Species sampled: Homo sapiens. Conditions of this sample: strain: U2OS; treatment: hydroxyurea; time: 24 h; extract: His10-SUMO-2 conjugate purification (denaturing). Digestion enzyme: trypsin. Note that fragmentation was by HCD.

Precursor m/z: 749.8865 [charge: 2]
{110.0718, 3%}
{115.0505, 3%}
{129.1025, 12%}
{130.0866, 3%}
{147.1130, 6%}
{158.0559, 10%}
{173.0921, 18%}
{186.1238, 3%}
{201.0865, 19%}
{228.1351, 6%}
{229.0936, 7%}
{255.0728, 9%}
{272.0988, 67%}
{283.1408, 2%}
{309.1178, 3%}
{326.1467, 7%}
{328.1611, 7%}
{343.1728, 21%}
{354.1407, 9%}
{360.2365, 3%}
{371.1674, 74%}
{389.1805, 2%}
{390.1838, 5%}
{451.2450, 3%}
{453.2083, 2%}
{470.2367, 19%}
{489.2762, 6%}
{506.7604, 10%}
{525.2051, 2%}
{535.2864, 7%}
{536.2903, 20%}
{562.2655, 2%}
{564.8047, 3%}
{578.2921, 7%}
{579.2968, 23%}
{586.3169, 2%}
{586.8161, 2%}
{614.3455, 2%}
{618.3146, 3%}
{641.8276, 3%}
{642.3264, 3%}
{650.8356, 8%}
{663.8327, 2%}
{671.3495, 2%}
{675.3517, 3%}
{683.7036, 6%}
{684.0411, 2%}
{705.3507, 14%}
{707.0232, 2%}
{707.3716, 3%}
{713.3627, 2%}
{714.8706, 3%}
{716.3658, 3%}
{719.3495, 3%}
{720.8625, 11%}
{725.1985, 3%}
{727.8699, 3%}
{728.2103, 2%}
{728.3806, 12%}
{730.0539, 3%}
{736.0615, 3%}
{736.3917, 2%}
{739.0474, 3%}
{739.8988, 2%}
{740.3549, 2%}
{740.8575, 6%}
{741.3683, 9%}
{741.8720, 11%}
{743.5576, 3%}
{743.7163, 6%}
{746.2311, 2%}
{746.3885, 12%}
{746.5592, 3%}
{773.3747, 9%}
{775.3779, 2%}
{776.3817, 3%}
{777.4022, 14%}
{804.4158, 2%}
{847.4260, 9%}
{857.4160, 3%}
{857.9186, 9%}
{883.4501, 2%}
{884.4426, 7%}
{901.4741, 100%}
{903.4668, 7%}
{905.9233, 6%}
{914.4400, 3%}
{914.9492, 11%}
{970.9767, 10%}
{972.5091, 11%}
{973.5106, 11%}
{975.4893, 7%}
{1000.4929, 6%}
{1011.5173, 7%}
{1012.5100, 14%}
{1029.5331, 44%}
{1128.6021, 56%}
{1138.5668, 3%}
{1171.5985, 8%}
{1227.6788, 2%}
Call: [Carbamyl]-NNVVQPVSEEGRK, 0.99
Modified residues: carbamylation on the N-terminus | Molecular formula: C61H103N21O23 | Calculated monoisotopic mass: 1497.7536 Da | Matched intensity: 57% | Backbone bonds with an ion: 11 of 12 | Source protein: Heat shock factor protein 2 (HSF2, Q03933) | Location: 421-433 | Taxon: Homo sapiens | Observed mass: 1497.758 Da | Order taken from the database: G11-R12
Ion assignments: 147.1130: y1, 360.2365: y3, 489.2762: y4, 618.3146: y5, 705.3507: y6, 804.4158: y7, 901.4741: y8, 451.2450: y8^2, 1029.5331: y9, 1128.6021: y10, 564.8047: y10^2, 1227.6788: y11, 614.3455: y11^2, 158.0559: b1, 272.0988: b2, 371.1674: b3, 470.2367: b4, 129.1025: y1-18, 130.0866: y1-17, 884.4426: y8-17, 1011.5173: y9-18, 1012.5100: y9-17, 506.7604: y9-17^2, 255.0728: b2-17, 354.1407: b3-17, 453.2083: b4-17, 343.1728: a3, 741.3683: precursor-17^2, 228.1351: int. VQ, 741.8720: precursor-17^2 M+1